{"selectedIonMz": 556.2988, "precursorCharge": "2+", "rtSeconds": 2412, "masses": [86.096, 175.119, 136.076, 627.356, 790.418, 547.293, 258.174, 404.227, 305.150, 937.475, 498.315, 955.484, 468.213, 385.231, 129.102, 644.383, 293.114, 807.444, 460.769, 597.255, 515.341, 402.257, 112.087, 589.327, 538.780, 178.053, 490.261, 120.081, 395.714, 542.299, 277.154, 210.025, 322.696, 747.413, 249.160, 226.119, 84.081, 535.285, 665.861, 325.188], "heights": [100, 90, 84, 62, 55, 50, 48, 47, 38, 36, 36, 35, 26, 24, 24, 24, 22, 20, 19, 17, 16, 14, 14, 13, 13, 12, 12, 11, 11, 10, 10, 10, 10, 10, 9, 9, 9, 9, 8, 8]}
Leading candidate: [Formyl]-YLYEIARR 0.80
Fragment annotation: imm(L/I) at 86.096; imm(R-17) at 112.087; imm(Y) at 136.076; y1 at 175.119; y4^2+ at 258.174; a2 at 277.154; int YE at 293.114; b2 at 305.150; y5^2+ at 322.696; y3-17 at 385.231; y6-17^2+ at 395.714; y3 at 402.257; y6^2+ at 404.227; y7^2+ at 460.769; b3 at 468.213; y4-17 at 498.315; y4 at 515.341; precursor-18^2+ at 547.293; b4 at 597.255; y5-17 at 627.356; y5 at 644.383; y6-17 at 790.418; y6 at 807.444; b7 at 937.475

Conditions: Biological source: Mus musculus. Experimental condition: material: keratinocytes; genotype: Cre-inducible TurboID-MAP3K1 transgenic. Protein cleavage by trypsin. Instrument: Orbitrap Eclipse; fragmentation: HCD.